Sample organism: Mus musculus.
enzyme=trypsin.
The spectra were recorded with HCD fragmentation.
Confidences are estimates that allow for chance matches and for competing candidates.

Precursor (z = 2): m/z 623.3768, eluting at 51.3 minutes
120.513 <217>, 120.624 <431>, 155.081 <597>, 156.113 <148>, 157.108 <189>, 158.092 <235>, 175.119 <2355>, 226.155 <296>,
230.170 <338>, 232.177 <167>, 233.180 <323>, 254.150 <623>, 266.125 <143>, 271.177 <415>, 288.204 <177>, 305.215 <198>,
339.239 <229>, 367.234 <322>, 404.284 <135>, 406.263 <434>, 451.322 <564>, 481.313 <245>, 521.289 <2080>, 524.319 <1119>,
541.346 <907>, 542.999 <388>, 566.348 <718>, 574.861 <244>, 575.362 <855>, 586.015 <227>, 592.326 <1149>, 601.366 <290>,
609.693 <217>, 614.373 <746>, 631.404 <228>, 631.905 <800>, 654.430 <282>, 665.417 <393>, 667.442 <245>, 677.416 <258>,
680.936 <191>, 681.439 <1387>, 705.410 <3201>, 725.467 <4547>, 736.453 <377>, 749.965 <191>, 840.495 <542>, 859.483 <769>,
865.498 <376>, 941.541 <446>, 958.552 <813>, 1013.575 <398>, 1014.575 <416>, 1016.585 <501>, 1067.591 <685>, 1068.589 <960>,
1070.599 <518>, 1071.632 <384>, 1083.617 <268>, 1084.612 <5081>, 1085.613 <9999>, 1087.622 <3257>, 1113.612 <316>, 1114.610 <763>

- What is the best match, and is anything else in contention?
  [+304.2071]-TDALPGVLR, 99%

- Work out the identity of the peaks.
  157.108 [y(1)-H2O], 158.092 [y(1)-NH3], 175.119 [y(1)], 254.150 [internal PGV], 271.177 [y(5)^2], 288.204 [y(2)], 305.215 [whole tag], 367.234 [internal LPGV], 406.263 [b(1)], 521.289 [b(2)], 524.319 [y(5)-NH3], 541.346 [y(5)], 592.326 [b(3)], 614.373 [precursor-H2O^2], 654.430 [y(6)], 677.416 [a(4)], 705.410 [b(4)], 725.467 [y(7)], 840.495 [y(8)], 859.483 [b(6)], 958.552 [b(7)], 1071.632 [b(8)]